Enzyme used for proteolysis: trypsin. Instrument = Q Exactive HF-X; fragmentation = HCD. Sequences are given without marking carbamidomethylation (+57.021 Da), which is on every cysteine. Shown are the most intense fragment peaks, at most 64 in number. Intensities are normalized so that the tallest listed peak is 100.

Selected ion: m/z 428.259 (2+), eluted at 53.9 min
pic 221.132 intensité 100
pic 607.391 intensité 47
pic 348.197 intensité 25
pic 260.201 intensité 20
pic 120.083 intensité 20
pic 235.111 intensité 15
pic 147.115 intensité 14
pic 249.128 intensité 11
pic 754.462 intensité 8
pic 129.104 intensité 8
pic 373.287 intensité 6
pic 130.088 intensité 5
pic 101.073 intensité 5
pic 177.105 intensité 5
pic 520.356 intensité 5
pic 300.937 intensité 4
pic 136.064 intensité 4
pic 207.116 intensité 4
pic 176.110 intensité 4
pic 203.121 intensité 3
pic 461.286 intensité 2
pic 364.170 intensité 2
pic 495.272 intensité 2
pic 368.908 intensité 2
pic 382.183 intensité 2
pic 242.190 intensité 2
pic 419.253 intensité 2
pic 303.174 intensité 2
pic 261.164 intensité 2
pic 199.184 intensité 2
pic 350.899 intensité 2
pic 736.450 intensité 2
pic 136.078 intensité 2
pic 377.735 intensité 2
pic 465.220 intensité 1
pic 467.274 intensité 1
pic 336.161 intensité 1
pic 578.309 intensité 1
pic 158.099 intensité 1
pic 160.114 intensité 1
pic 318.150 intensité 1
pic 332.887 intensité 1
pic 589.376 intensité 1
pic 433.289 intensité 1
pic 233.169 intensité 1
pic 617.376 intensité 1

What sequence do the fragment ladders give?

The neutral mass calculated from the precursor m/z 428.259 and charge 2+ is 854.503 Da.

y series read C-terminus first; origin at water plus a proton (19.018):
y1 147.115: +128.097 = K
y2 260.201: +113.086 = L/I
y3 373.287: +113.086 = L/I
y4 520.356: +147.069 = F
y5 607.391: +87.035 = S
y6 754.462: +147.071 = F
Beyond the last y ion, up to the whole peptide (MH+): 101.05 = T

The b-ion series, read from the N-terminus, with a start of 1.007 (one proton):
b2 249.128: +248.121 = a gap that could be F + T
b3 336.161: +87.033 = S

With a calculated mass of 854.490 Da, TFSFIIK is the matched peptide. Note that the steps do not separate L from I.

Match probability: 99%
Assigned peaks: F immonium at 120.083, y1-H2O+ at 129.104, y1-NH3+ at 130.088, y1+ at 147.115, int. FS-CO at 207.116, a2+ at 221.132, int. FI-CO at 233.169, int. FS at 235.111, y2-H2O+ at 242.190, b2+ at 249.128, y2+ at 260.201, int. FI at 261.164, b3-H2O+ at 318.150, b3+ at 336.161, int. SFI at 348.197, int. FSF-H2O at 364.170, y3+ at 373.287, y6++ at 377.735, int. FSF at 382.183, prec-H2O++ at 419.253, int. SFII at 461.286, b4-H2O+ at 465.220, y4+ at 520.356, b5-H2O+ at 578.309, y5-H2O+ at 589.376, y5+ at 607.391, y6-H2O+ at 736.450, y6+ at 754.462